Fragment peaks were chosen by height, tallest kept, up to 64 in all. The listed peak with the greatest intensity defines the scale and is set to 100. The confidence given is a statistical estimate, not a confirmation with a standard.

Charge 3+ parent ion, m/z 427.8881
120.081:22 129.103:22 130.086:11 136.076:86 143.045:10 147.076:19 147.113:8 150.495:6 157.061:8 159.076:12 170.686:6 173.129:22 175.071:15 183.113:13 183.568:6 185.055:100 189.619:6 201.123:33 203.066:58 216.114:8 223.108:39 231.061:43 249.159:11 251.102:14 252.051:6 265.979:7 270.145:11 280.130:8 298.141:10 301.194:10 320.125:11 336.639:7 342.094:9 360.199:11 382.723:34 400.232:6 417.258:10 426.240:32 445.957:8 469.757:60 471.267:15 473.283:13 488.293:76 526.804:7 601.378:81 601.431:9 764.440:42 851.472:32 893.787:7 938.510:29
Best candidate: DDLSSYLARNK
Match probability: 99%
Modifications: none | Monoisotopic mass: 1280.6361 Da | Mass error: +5.0 ppm | Intensity explained: 72% | Protein match: PTB domain-containing adapter protein ced-6 isoform X1 (LOC113504275, A0A7E5WNI0) | Organism: Trichoplusia ni | Neutral mass: 1280.642 Da
Labelled peaks:
120.081 22 ?
129.103 22 y1-H2O
130.086 11 y1-NH3
136.076 86 Y immonium
143.045 10 ?
147.076 19 internal SS-CO
147.113 8 y1
150.495 6 ?
157.061 8 internal SS-H2O
159.076 12 ?
170.686 6 ?
173.129 22 internal LS-CO
175.071 15 internal SS
183.113 13 internal LS-H2O
183.568 6 ?
185.055 100 ?
189.619 6 ?
201.123 33 internal LS
203.066 58 a2
216.114 8 ?
223.108 39 internal SY-CO
231.061 43 b2
249.159 11 ?
251.102 14 internal SY
252.051 6 ?
265.979 7 ?
270.145 11 ?
280.130 8 ?
298.141 10 ?
301.194 10 y5 2+
320.125 11 ?
336.639 7 ?
342.094 9 ?
360.199 11 ?
382.723 34 y6 2+
400.232 6 y3-NH3
417.258 10 y3
426.240 32 y7 2+
445.957 8 ?
469.757 60 y8 2+
471.267 15 y4-NH3
473.283 13 ?
488.293 76 y4
526.804 7 ?
601.378 81 y5
601.431 9 ?
764.440 42 y6
851.472 32 y7
893.787 7 ?
938.510 29 y8

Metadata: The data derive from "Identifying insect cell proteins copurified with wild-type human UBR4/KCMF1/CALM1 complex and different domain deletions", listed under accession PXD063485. Biological source: Trichoplusia ni. Protein cleavage by trypsin. The peptide ions were fragmented by HCD; the mass spectrometer was Orbitrap Exploris 480.